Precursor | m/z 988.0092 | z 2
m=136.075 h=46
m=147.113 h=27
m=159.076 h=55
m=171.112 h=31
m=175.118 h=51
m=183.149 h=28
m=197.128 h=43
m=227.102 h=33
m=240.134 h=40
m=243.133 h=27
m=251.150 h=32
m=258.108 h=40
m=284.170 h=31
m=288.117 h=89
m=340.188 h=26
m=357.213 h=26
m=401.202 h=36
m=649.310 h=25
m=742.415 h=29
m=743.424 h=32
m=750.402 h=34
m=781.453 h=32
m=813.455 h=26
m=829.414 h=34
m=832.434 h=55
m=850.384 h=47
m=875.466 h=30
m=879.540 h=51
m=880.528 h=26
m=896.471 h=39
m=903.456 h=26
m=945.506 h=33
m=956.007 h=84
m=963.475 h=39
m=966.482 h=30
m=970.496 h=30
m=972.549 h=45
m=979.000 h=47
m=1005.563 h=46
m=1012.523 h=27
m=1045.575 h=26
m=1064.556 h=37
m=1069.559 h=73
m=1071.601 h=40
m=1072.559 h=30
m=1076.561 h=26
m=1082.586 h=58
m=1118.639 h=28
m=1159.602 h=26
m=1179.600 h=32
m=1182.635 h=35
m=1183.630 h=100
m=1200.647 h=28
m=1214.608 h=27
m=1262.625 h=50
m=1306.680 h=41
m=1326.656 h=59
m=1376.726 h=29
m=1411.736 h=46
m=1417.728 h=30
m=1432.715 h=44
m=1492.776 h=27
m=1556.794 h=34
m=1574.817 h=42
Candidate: SAEIYDITSVDGLDVIHK 99%
Monoisotopic mass: 1973.9946 Da; Intensity explained: 27%; Bond coverage: 10 of 17; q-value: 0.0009; Observed mass: 1974.004 Da; Stretches of unproven order: S1-A2, D6-I7, S9-V10, G12-I16
Fragment matches:
ion	m/z
imm. Y	136.075
y1	147.113
b2	159.076
y2	284.170
b3	288.117
b4	401.202
y7	781.453
y8	896.471
prec-H2O^2	979.000
y10	1082.586
y11	1183.630
y13	1411.736
y14-H2O	1556.794
y14	1574.817
Probable second peptide in the scan: VAFTGSTEIGHLIM[Oxidation]QAAGR, 2+, precursor 988.00. Ions: b2 171.112, y1 175.118, y6 649.310, b10 963.475, y10 1069.559, y11 1182.635

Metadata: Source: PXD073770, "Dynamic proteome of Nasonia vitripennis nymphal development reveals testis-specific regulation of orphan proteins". The biological material was derived from Nasonia vitripennis. Protease for the digest: trypsin. Acquisition instrument: Q Exactive HF.